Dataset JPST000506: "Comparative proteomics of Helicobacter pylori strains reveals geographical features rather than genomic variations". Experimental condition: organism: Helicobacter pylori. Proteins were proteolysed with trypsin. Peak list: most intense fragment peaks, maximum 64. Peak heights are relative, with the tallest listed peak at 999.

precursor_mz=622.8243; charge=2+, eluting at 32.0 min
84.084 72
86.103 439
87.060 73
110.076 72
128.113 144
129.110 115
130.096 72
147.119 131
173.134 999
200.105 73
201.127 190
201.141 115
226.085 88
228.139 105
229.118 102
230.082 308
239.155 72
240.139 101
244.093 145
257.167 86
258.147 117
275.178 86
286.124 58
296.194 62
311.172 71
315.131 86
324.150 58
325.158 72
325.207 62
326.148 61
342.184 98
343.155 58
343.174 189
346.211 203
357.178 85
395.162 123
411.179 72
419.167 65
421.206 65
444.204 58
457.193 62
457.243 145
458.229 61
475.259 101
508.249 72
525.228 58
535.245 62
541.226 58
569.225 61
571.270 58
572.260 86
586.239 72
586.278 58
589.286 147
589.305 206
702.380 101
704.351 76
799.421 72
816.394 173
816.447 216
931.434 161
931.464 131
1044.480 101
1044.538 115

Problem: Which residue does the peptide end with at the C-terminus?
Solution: It is lysine (K).

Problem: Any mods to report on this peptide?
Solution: No modifications to list.

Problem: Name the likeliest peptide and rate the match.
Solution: SILDNLNEAQK
Estimated probability: 0.99
Close rivals: none found

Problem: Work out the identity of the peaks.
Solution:
mz,ion
84.08,imm(K-NH3)
147.12,y1
173.13,a2
200.11,int(AQ)
201.13,b2
226.09,int(NE-H2O)
228.14,int(NL)
229.12,int(LD)
230.08,int(DN)
244.09,int(NE)
257.17,y2-H2O
258.15,y2-NH3
275.18,y2
296.19,b3-H2O
315.13,int(NEA)
342.18,int(NLN)
343.17,y6-NH3++
346.21,y3
357.18,int(LNE)
457.24,y4-H2O
458.23,y4-NH3
475.26,y4
571.27,y5-H2O
572.26,y5-NH3
589.29,y5
702.38,y6
799.42,y7-NH3
816.45,y7
931.43,y8
1044.54,y9

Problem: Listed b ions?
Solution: b2.